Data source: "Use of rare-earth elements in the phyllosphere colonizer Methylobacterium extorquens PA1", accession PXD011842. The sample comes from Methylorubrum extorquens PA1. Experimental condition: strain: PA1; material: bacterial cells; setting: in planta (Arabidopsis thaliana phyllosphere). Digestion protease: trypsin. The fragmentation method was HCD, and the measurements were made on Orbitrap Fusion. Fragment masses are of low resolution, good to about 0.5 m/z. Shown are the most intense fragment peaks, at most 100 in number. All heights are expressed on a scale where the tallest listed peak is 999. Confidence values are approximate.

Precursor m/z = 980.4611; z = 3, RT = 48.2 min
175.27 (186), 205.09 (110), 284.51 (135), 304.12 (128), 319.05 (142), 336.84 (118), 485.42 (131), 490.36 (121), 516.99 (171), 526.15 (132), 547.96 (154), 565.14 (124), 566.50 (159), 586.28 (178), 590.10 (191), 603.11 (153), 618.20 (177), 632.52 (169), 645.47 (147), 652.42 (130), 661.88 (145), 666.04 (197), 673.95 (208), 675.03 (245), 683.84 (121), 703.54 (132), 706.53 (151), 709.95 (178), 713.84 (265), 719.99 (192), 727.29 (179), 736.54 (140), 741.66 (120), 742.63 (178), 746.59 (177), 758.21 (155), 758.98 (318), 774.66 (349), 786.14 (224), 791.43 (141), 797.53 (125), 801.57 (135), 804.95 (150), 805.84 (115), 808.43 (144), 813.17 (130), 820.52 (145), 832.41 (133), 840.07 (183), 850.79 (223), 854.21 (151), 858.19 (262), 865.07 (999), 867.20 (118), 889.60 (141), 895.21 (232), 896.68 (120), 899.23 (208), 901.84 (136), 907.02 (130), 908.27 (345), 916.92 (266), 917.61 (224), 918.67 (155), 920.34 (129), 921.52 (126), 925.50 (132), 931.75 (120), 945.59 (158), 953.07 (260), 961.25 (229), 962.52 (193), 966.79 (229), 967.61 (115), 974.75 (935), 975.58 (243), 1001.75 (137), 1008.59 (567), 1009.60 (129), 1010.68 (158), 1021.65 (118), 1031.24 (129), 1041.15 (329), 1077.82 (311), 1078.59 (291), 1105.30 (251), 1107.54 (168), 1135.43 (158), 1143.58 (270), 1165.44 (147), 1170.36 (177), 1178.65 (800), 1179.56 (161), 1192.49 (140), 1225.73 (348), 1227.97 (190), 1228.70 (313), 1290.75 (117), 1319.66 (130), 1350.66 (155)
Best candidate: AFEHVFEHLDRLNSHVSTGGSEGEER
Probability: 99%
Could also be: none
Mass error: +0.7 ppm
Share of listed intensity explained: 30%
Bonds covered: 12 of 25
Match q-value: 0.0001
Taxon: Methylorubrum extorquens
Order not shown by the fragments: A1-E3, H4-V5, E7-D10, R11-N13, S14-H15, S17-T18, G19-S21, G23-E24
Assignments: 865.07 is y23+++; 974.75 is p-H2O+++; 1178.65 is y21++; 1008.59 is y10; 774.66 is b21+++; 1225.73 is b22++ or b10; 916.92 is b15++; 858.19 is y16++; 1105.30 is y20++; 966.79 is b16++; 175.27 is y1; 1107.54 is y11; 804.95 is b13++; 820.52 is y8; 1009.60 is y10 iso1; 304.12 is y2; 490.36 is y4